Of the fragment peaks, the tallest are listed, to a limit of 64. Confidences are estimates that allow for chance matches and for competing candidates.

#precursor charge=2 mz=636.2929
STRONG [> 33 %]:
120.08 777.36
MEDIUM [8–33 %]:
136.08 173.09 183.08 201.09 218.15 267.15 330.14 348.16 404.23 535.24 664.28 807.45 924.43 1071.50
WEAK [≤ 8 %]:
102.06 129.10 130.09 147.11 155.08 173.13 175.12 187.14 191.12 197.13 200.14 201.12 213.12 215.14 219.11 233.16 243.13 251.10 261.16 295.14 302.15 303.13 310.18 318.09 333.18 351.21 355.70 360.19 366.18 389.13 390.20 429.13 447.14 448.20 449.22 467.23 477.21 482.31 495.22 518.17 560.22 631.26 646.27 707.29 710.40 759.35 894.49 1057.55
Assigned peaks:
m/z 147.11: y1+
m/z 218.15: y2+
m/z 333.18: y3+
m/z 448.20: y4+
m/z 535.24: y5+
m/z 664.28: y6+
m/z 777.36: y7+
m/z 924.43: y8+
m/z 1071.50: y9+
m/z 201.09: b2+
m/z 348.16: b3+
m/z 495.22: b4+
m/z 129.10: y1-H2O+
m/z 130.09: y1-NH3+
m/z 200.14: y2-H2O+
m/z 201.12: y2-NH3+
m/z 646.27: y6-H2O+
m/z 759.35: y7-H2O+
m/z 183.08: b2-H2O+
m/z 330.14: b3-H2O+
m/z 477.21: b4-H2O+
m/z 102.06: a1+
m/z 173.09: a2+
m/z 467.23: a4+
m/z 191.12: int(AF-CO)
m/z 215.14: int(LE-CO)
m/z 219.11: int(AF)
m/z 233.16: int(FL-CO)
m/z 243.13: int(LE)
m/z 261.16: int(FL)
m/z 267.15: int(FF-CO)
m/z 295.14: int(FF)
m/z 318.09: int(SDD)
m/z 366.18: int(AFF)
m/z 389.13: int(SDDA)
m/z 390.20: int(FLE)
m/z 447.14: int(ESDD)
m/z 120.08: imm F
Match: EAFFLESDDAK - 99%
Calculated monoisotopic mass: 1270.5717 Da | Precursor error: -0.4 ppm | Species: Synechocystis sp. | Measured neutral mass: 1270.571 Da | Order not shown by the fragments: E1-A2

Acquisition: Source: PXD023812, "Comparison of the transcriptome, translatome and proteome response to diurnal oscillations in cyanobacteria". The biological material was derived from Synechocystis sp. PCC 6803 substr. GT-I. Bead-beating lysis in 8 M urea/TEAB, DTT/CAA reduction-alkylation, Lys-C then trypsin digestion, C18 Sep-Pak cleanup; nanoLC on 50 cm C18 column, 90 min gradient, Q Exactive HF data-dependent Top 8 acquisition. Recorded for this sample: strain: PCC 6803 substrain GT-I; material: cells; medium: BG-11; setting: turbidostat photobioreactor, artificial day-night light regime, 7% CO2. The peptides result from digestion with trypsin. The instrument was Q Exactive HF, and the fragmentation method was HCD.